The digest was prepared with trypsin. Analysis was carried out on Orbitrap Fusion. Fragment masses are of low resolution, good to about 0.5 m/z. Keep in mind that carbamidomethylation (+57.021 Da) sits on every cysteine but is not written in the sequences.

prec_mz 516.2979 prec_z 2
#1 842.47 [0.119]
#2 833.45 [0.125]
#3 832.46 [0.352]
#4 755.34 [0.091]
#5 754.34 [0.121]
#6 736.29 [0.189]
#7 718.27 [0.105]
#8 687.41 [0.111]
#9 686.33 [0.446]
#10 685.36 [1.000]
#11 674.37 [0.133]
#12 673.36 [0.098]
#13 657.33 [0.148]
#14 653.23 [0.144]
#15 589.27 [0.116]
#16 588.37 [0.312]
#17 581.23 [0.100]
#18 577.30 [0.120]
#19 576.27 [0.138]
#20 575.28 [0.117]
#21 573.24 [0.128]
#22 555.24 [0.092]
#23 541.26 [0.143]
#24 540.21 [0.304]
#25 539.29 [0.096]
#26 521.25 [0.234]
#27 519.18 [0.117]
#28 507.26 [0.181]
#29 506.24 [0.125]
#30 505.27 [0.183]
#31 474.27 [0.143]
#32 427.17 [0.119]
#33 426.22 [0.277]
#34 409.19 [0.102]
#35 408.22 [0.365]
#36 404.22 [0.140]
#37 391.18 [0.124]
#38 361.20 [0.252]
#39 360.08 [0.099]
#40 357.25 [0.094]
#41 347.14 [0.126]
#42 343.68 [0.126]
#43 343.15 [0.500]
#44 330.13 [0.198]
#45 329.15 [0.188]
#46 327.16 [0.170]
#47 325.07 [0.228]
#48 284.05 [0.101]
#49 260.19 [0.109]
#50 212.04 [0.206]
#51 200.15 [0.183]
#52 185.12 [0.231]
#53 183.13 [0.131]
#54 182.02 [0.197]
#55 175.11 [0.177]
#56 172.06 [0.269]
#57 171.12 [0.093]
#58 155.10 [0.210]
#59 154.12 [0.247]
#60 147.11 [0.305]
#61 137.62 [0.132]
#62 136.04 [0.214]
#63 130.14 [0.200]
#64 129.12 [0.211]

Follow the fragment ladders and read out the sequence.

Precursor neutral mass is 1030.581 Da (m/z 516.2979, charge state 2+).

y fragments, read from the C-terminus, starting with one water and one proton (19.018):
y1 147.11: +128.09 = K/Q
y2 260.19: +113.08 = L/I
y3 361.20: +101.01 = T
y4 474.27: +113.07 = L/I
y5 588.37: +114.10 = N
y6 685.36: +96.99 = P
y7 832.46: +147.10 = F
What remains between the final y ion and the whole peptide (MH+)? 199.13 = a gap, perhaps A + K/Q

The b series is read from the N-terminus and starts from a proton (1.007):
b2 200.15: +199.14 = a gap, perhaps A + K/Q
b3 347.14: +146.99 = F

Result: <gap 199.14>FPNLTL(K/Q), incomplete where a mass is shown. L is written for L/I.

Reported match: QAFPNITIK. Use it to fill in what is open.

The gap of 199.14 is QA, calculated 199.096.
The peptide's calculated mass is 1030.581 Da.

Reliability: confident
Peak labels: y6+ = 685.36 | y6++ = 343.15 | y6+ isotope = 686.33 | y7+ = 832.46 | y5+ = 588.37 | y1+ = 147.11 | b5-H2O+ = 540.21 | b4-H2O+ = 426.22 | a2+ = 172.06 | y3+ = 361.20 | y1-H2O+ = 129.12 | b3-NH3+ = 330.13 | b2-H2O+ = 182.02 | b3-H2O+ = 329.15 | b2+ = 200.15 | p-H2O++ = 507.26 | y4+ = 474.27 | b3+ = 347.14 | y7+ isotope = 833.45 | b7-H2O+ = 754.34 | y5+ isotope = 589.27 | y2+ = 260.19